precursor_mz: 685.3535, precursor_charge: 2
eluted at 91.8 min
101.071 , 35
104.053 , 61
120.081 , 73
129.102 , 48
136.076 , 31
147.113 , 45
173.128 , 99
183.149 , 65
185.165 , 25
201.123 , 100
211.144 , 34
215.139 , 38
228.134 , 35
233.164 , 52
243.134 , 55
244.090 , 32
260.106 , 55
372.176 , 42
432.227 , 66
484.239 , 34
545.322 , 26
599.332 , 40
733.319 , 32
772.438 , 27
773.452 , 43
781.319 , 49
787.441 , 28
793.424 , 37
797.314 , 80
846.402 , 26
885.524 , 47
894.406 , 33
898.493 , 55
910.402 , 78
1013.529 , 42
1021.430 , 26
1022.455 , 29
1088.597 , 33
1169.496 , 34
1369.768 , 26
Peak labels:
y1 +K 147.113
y7 898.493
y8 +D 1013.529
b3 +GAD 244.090
y1-H2O 129.102
a2 101.071
imm. F 120.081
imm. Y 136.076
Peptide: GADIDNILYFTK
Probability correct: 90%
Mods: none; Elemental formula: C63H96N14O20; Calculated monoisotopic mass: 1368.6925 Da; Mass error: -0.1 ppm; Backbone bonds with an ion: 4 of 11

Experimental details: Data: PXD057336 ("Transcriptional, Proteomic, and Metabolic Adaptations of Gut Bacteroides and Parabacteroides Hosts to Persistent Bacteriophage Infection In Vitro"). Digestion was done with trypsin. Acquired on Orbitrap Exploris 480 with HCD.